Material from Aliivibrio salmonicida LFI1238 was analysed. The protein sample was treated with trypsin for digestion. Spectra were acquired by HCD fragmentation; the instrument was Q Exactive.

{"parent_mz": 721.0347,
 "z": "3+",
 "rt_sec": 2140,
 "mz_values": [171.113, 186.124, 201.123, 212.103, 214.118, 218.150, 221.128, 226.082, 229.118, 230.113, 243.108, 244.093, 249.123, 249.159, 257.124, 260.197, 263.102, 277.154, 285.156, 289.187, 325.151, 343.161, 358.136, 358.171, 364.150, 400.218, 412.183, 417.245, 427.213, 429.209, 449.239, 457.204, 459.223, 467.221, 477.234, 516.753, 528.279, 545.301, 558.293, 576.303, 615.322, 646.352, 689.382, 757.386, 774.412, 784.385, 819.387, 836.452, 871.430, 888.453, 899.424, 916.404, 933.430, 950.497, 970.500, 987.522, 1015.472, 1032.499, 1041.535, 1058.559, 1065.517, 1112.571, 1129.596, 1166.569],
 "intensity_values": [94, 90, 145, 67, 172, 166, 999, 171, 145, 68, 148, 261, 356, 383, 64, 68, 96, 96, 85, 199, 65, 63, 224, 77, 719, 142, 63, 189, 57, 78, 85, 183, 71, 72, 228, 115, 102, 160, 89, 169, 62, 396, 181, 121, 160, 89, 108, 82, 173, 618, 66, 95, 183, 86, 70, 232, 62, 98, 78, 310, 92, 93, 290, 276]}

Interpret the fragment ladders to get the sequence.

The precursor appears at m/z 721.0347 with charge 3+; its neutral mass is 2160.082 Da.

Series: y; read from: C-terminus; start: water plus a proton (19.018):
y2 218.150: +199.132 = possibly A + K (order not shown)
y3 289.187: +71.037 = A
y4 417.245: +128.058 = Q
y5 545.301: +128.056 = Q
y6 646.352: +101.051 = T
y7 774.412: +128.060 = Q
y8 888.453: +114.041 = N
y9 987.522: +99.069 = V
y10 1058.559: +71.037 = A
y11 1129.596: +71.037 = A
Between the last y ion and the whole peptide (MH+): 1031.49 = unidentified residues

b ladder, read from the N-terminal end, beginning with a proton (1.007):
b2 249.123: +248.116 = possibly F + T (order not shown)
b3 364.150: +115.027 = D
b4 477.234: +113.084 = L/I
b5 576.303: +99.069 = V
b7 819.387: +243.084 = possibly D + Q, or E + N, or G + W (order not shown)
b8 933.430: +114.043 = N
b9 1032.499: +99.069 = V

The steps fix [gap 248.116]DLV[gap 243.084]NVAAVNQTQQA[gap 199.132], where a mass stands for residues that they leave open. Each L may be isoleucine.

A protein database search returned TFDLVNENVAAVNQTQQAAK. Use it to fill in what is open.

248.116 = TF (calculated 248.116)
243.084 = NE (calculated 243.086)
199.132 = AK (calculated 199.132)
Its calculated mass is 2160.081 Da, and the precursor gives 2160.082.

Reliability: secure
What each peak is: 171.113 = internal VA, 186.124 = internal VN-CO, 201.123 = y(2)-NH3+, 212.103 = internal QT-H2O, 214.118 = internal VN, 218.150 = y(2)+, 221.128 = a(2)+, 226.082 = internal NE-H2O, 229.118 = internal DL, 230.113 = internal QT, 243.108 = internal NQ, 244.093 = internal NE, 249.123 = b(2)+, 257.124 = internal QQ, 263.102 = internal FD, 285.156 = internal NVA, 289.187 = y(3)+, 325.151 = internal VNE-H2O, 343.161 = internal VNE, 358.136 = internal NEN, 358.171 = internal QTQ, 364.150 = b(3)+, 400.218 = y(4)-NH3+, 417.245 = y(4)+, 429.209 = internal TQQA, 449.239 = a(4)+, 457.204 = internal VNEN, 459.223 = b(4)-H2O+, 477.234 = b(4)+, 528.279 = y(5)-NH3+, 545.301 = y(5)+, 558.293 = b(5)-H2O+, 576.303 = b(5)+, 646.352 = y(6)+, 757.386 = y(7)-NH3+, 774.412 = y(7)+, 819.387 = b(7)+, 871.430 = y(8)-NH3+, 888.453 = y(8)+, 916.404 = b(8)-NH3+, 933.430 = b(8)+, 970.500 = y(9)-NH3+, 987.522 = y(9)+, 1015.472 = b(9)-NH3+, 1032.499 = b(9)+, 1041.535 = y(10)-NH3+, 1058.559 = y(10)+, 1112.571 = y(11)-NH3+, 1129.596 = y(11)+